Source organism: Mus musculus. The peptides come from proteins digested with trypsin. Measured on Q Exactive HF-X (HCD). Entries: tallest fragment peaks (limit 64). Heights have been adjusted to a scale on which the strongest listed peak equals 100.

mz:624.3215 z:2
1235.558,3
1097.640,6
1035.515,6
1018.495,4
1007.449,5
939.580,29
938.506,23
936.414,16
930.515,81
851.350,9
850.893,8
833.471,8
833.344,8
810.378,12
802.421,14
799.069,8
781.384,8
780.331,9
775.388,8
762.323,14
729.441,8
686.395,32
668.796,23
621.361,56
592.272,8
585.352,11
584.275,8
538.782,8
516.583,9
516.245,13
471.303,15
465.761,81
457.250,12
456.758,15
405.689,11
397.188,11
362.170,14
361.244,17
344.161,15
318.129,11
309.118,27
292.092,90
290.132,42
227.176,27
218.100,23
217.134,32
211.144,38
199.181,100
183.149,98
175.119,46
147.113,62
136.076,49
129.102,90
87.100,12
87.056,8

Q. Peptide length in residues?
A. Residue count: 10.

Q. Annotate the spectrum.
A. imm. N at 87.056; y1-H2O at 129.102; y1 at 147.113; a2 at 290.132; b2 at 318.129; y8-H2O++ at 456.758; y8-NH3++ at 457.250; y8++ at 465.761; y4 at 471.303; y5 at 585.352; y6 at 686.395; y7 at 833.471; y8 at 930.515

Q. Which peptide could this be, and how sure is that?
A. WMPFTNPARK (secure, 99%)

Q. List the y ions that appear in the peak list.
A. y1, y4, y5, y6, y7 and y8.

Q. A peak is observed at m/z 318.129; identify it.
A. m/z 318.129 is assigned as b2, that is, the first 2 residues (WM), charge 1+.